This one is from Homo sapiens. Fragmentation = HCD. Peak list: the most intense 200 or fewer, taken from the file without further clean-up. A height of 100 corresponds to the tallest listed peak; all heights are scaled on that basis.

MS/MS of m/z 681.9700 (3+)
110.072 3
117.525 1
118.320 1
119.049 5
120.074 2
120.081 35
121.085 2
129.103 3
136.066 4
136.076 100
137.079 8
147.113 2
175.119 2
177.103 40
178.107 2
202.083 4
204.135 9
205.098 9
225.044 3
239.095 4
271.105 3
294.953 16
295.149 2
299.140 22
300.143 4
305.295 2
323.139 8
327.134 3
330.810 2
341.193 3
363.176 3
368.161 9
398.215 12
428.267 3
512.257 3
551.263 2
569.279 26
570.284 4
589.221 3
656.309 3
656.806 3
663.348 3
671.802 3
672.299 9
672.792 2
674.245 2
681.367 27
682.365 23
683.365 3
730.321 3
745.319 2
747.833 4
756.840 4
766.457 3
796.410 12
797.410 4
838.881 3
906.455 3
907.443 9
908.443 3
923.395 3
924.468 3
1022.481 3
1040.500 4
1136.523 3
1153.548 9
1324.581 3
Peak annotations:
136.076: Imm-Y
177.103: a2
120.081: Imm-F
569.279: y6
299.140: internal YY-CO
796.410: y8
398.215: y4
204.135: y2
907.443: y9-NH3
205.098: b2
368.161: b3
137.079: Imm-Y 13C
202.083: internal SN
756.840: y15(2+)
570.284: y6 13C
300.143: internal YY-CO 13C
797.410: y8 13C
747.833: y15-H2O(2+)
110.072: Imm-H
341.193: y3
327.134: internal YY
512.257: y5
656.806: y13(2+) 13C
908.443: y9-NH3 13C
656.309: y13(2+)
129.103: y1-H2O
924.468: y9
178.107: a2 13C
147.113: y1
121.085: Imm-F 13C
Top hit: GFYYSNSANDQNLGNGHGK with an M+1 precursor
Match confidence: strong
Alternatives: none found
PTMs: none
Taxon: Homo sapiens
Neutral mass: 2042.888 Da (M+1 peak)
Residues the ladder does not order: G1-F2, S5-N6, S7-D10, N12-L13